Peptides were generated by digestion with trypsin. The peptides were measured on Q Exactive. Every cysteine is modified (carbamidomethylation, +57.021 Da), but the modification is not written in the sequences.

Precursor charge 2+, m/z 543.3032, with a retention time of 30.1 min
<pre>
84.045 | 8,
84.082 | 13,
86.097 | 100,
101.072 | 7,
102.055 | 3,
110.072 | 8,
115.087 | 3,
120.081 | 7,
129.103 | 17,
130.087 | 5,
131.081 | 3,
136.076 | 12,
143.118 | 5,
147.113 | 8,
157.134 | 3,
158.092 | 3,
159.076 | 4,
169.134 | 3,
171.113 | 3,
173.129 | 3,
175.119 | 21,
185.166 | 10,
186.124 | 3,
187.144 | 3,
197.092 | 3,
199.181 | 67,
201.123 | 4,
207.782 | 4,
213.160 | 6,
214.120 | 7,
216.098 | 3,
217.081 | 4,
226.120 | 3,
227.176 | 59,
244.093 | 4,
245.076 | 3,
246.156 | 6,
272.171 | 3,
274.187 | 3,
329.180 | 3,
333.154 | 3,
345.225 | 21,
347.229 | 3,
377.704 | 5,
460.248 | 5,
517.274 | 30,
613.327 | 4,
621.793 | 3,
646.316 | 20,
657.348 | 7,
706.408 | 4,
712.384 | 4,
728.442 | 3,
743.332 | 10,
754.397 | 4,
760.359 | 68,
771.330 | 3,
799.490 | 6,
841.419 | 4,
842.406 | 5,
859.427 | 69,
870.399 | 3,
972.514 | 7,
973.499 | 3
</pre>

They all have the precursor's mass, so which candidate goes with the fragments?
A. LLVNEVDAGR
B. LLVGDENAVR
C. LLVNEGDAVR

Which one? C, LLVNEGDAVR. b and y ions with a match: 7 for A, 7 for B and 10 for C.

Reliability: 99%
Peak annotations:
  84.045 immonium E-H2O
  86.097 immonium L/I
  102.055 immonium E
  143.118 int. AV-CO
  158.092 y1-NH3
  171.113 int. AV
  175.119 y1
  185.166 int. LV-CO
  186.124 int. VN-CO
  199.181 a2
  213.160 int. LV
  214.120 int. VN
  216.098 int. NE-CO
  227.176 b2
  244.093 int. NE
  274.187 y2
  345.225 y3
  460.248 y4
  517.274 y5
  646.316 y6
  743.332 y7-NH3
  760.359 y7
  841.419 y8-H2O
  842.406 y8-NH3
  859.427 y8
  972.514 y9